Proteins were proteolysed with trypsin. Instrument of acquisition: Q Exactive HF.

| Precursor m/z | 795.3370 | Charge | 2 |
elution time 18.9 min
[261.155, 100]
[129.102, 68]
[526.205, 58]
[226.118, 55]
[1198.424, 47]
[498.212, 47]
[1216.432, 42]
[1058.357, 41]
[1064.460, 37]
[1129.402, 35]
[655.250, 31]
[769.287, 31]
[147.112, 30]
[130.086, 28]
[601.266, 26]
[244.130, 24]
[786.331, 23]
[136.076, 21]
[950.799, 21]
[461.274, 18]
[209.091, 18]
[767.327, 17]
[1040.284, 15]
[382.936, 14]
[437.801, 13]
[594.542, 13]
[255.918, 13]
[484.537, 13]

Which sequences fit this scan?
(pyro)-QNYHENC(cam)EASINK (confidence 99%)

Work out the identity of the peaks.
- 147.112: y1
- 261.155: y2
- 461.274: y4
- 1064.460: y9
- 601.266: y10^2
- 526.205: b4
- 655.250: b5
- 769.287: b6
- 1058.357: b8
- 1129.402: b9
- 1216.432: b10
- 129.102: y1-H2O
- 130.086: y1-NH3
- 244.130: y2-NH3
- 1198.424: b10-H2O
- 498.212: a4
- 786.331: precursor-H2O^2
- 136.076: imm Y

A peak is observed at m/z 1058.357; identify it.
m/z 1058.357 = b8; the first 8 residues (QNYHENCE), charge 1+.

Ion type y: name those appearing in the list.
y1, y2, y4, y9 and y10.

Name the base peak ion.
The peak at m/z 261.155 is assigned to y2, which represents the last 2 residues (NK), charge 1+.